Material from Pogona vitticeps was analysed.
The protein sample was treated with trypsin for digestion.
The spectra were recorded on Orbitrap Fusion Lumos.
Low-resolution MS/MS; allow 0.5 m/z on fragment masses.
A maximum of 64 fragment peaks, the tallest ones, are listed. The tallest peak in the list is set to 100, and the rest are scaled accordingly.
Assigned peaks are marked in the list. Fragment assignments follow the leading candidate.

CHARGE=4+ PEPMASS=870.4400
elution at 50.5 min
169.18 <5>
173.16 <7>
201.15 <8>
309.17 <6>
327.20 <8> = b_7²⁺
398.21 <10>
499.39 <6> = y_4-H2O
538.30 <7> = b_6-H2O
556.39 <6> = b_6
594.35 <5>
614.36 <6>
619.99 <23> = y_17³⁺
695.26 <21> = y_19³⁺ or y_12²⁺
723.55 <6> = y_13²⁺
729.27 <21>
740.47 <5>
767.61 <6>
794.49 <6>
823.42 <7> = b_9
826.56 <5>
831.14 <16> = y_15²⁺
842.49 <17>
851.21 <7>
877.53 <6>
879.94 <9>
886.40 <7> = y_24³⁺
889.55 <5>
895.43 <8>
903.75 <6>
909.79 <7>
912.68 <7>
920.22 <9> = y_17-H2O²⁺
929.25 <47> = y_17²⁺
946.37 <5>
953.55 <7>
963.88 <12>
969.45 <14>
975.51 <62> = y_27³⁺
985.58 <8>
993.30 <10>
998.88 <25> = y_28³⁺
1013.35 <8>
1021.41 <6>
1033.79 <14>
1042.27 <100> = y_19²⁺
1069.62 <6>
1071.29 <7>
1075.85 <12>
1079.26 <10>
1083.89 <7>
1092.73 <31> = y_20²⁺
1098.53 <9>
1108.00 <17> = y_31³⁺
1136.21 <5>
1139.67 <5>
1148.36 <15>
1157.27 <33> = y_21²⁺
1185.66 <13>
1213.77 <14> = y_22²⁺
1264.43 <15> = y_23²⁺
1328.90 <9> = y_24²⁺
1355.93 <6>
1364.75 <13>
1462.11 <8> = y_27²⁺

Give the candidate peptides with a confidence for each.
SAPTQAPVAETIETPEPVQSGMVYRPPGAREGR (0.99)